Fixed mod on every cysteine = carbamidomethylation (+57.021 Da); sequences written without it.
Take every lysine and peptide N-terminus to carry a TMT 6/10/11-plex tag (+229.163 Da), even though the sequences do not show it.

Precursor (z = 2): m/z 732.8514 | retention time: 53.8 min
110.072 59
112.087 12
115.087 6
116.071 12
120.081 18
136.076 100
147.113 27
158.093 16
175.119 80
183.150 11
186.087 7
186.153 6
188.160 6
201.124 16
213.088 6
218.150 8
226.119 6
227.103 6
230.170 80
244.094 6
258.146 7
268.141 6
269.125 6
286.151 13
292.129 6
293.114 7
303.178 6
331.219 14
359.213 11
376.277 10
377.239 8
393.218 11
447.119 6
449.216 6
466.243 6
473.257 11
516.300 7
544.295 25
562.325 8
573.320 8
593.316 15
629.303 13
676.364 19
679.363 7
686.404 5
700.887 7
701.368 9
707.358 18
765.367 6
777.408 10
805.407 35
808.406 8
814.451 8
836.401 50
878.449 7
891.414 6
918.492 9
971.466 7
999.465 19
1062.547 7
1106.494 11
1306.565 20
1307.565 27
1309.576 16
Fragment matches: 175.119 y1 | 303.178 y2 | 466.243 y3 | 629.303 y4 | 1106.494 y8 | 359.213 b1 | 473.257 b2 | 544.295 b3 | 707.358 b4 | 836.401 b5 | 999.465 b6 | 158.093 y1-17 | 286.151 y2-17 | 449.216 y3-17 | 331.219 a1 | 516.300 a3 | 679.363 a4 | 808.406 a5 | 971.466 a6 | 186.087 NA internal | 292.129 YQ internal | 293.114 YE internal | 112.087 R-17 immonium | 136.076 Y immonium | 230.170 tag ion
Possible identities:
1) ENAYEYYQR (confident)
Chemical formula: C63[13C]4H94N15[15N]O21 | Calculated monoisotopic mass: 1463.6884 Da | Share of listed intensity explained: 54% | Residues whose order the peaks leave open: none

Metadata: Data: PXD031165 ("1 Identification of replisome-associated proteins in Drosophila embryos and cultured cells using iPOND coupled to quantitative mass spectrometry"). organism=Drosophila melanogaster. The sample: extract: iPOND streptavidin pull-down of EdU-labelled nascent chromatin; multiplexed conditions: EdU pulse and thymidine chase replicates. Protease used: trypsin. Fragment ions were generated by HCD.